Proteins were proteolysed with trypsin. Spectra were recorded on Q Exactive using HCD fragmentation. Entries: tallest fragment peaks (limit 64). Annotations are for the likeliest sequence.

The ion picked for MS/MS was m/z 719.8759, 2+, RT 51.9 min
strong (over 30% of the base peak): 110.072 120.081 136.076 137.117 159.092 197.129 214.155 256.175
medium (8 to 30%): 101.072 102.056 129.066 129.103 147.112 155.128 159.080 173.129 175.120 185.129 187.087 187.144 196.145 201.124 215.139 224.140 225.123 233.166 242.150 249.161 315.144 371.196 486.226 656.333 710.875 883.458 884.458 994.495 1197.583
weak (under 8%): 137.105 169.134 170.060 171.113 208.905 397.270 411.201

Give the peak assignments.
155.128 y1 +K[Label:13C(6)15N(2)]
256.175 y2 +T
371.196 y3 +D
486.226 y4 +D
656.333 y6 +GL
883.458 y8 +NL
1197.583 y10 +WQ
242.150 b2 +QI
137.117 y1-H2O
994.495 y9-NH3
224.140 b2-H2O
225.123 b2-NH3
411.201 b3-NH3
101.072 a1
214.155 a2
710.875 parent-H2O++
159.092 immonium W

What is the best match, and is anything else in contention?
  QIWQNLGLDDTK[Label:13C(6)15N(2)]	0.99

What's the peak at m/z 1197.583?
At m/z 1197.583: y10, corresponding to the last 10 residues (WQNLGLDDTK), charge 1+.

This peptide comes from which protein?
Alanine--tRNA ligase, cytoplasmic (AARS1, P49588, Homo sapiens), residues 154 to 165.

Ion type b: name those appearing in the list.
b2.

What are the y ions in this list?
y1, y2, y3, y4, y6, y8 and y10.